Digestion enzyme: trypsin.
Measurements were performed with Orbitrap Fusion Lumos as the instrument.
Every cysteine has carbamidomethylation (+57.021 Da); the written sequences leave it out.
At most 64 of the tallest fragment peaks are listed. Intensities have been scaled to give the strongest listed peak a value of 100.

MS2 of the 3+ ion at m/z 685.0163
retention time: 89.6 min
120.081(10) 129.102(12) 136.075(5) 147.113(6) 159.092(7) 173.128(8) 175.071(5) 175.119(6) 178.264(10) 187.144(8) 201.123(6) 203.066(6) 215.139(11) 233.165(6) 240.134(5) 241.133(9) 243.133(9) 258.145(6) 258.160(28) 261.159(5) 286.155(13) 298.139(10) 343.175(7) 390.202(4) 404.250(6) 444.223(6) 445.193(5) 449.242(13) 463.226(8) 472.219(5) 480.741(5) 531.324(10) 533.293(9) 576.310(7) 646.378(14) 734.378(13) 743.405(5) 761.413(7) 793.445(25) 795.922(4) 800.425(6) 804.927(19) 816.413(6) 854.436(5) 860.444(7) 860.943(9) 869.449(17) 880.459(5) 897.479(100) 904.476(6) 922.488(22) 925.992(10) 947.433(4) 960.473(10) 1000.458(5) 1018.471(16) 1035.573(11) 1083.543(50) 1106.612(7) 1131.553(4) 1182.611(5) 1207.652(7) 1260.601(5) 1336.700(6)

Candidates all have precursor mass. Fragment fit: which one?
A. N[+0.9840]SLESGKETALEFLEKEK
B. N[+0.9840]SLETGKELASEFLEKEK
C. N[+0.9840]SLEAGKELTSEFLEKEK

Chosen: A (N[+0.9840]SLESGKETALEFLEKEK).

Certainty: near certain
What each peak is: {"793.445": "y6", "922.488": "y7", "804.927": "y14²⁺", "869.449": "y15²⁺", "1018.471": "b10", "646.378": "y5", "129.102": "y1-H2O", "1035.573": "y8", "298.139": "b3-H2O", "925.992": "y16²⁺", "120.081": "immonium F", "860.943": "y15-NH3²⁺", "533.293": "y4", "860.444": "y15-H2O²⁺", "1207.652": "y10", "1106.612": "y9", "761.413": "y13²⁺", "404.250": "y3", "147.113": "y1", "1336.700": "y11", "203.066": "b2", "904.476": "y7-H2O", "258.145": "y2-H2O", "1000.458": "b10-H2O", "175.071": "a2", "1260.601": "b12", "445.193": "b4", "947.433": "b9", "795.922": "y14-H2O²⁺", "390.202": "internal-LEF", "1131.553": "b11"}